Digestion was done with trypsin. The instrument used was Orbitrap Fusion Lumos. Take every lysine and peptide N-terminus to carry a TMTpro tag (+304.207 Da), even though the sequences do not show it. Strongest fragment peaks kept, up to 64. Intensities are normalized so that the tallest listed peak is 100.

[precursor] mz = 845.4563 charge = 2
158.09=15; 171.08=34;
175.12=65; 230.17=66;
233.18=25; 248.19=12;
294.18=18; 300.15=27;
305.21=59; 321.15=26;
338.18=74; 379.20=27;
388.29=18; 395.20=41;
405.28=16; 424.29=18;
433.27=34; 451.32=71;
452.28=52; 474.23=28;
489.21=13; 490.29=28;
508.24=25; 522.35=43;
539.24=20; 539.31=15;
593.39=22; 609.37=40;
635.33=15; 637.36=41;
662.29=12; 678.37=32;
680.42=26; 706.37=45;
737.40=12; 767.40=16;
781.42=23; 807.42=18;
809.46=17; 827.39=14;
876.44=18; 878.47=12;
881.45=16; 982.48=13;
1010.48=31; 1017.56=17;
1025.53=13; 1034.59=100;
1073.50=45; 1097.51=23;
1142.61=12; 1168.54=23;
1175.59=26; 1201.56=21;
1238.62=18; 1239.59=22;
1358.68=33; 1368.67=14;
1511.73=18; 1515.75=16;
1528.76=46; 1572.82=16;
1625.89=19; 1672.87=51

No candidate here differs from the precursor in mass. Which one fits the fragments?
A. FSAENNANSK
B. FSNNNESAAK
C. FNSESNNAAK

FSNNNESAAK, choice B.

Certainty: high, 99%
Annotated peaks: tag ion 305.21, a1+ 424.29, y1+ 451.32, b1+ 452.28, y2+ 522.35, b2+ 539.31, y3+ 593.39, y4+ 680.42, b4+ 767.40, y5+ 809.46, b5+ 881.45, a6+ 982.48, b6+ 1010.48, b7+ 1097.51, b8+ 1168.54, y9+ 1238.62, b9+ 1239.59